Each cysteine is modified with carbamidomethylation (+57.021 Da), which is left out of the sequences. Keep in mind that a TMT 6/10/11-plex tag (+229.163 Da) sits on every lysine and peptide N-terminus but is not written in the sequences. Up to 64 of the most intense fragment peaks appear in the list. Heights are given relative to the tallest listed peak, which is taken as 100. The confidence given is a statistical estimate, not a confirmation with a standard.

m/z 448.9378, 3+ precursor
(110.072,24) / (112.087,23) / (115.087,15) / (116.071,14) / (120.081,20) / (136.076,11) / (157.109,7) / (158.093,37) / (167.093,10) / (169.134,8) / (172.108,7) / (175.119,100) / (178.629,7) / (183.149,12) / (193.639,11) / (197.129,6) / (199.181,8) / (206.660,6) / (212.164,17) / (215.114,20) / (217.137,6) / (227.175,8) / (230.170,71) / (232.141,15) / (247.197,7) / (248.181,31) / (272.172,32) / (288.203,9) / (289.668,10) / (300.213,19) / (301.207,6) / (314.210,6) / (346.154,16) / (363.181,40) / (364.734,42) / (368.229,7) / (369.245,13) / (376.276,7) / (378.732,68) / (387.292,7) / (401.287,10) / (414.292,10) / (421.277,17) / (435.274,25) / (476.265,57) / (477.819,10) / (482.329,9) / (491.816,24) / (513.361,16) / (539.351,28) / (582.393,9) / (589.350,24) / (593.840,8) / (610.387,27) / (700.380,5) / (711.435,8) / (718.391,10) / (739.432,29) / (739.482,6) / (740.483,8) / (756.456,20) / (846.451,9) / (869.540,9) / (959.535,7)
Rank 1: RLGAEILMGR (prob. 99%)
Mods: only the fixed ones; Molecular formula: C55[13C]4H106N17[15N]O15S; Error: +0.4 ppm; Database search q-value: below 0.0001
Peak identities: {"112.087": "imm(R-NH3)", "157.109": "y1-H2O", "158.093": "y1-NH3", "175.119": "y1", "193.639": "b1^2", "199.181": "internal IL-CO", "215.114": "y2-NH3", "227.175": "internal IL", "230.170": "cleaved tag", "232.141": "y2", "314.210": "b4^2", "346.154": "y3-NH3", "363.181": "y3", "378.732": "b5^2", "435.274": "b6^2", "476.265": "y4", "482.329": "b2-NH3", "491.816": "b7^2", "539.351": "b3-NH3", "589.350": "y5", "610.387": "b4-NH3", "700.380": "y6-H2O", "718.391": "y6", "739.432": "b5-NH3", "756.456": "b5", "846.451": "y8", "869.540": "b6", "959.535": "y9"}

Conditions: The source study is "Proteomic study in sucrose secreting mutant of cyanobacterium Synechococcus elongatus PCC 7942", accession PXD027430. Organism: Synechococcus elongatus PCC 7942 = FACHB-805. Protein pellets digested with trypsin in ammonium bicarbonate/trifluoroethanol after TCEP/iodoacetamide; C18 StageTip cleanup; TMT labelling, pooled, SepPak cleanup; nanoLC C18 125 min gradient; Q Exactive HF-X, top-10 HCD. Recorded for this sample: strain: PCC 7942. Protease used: trypsin.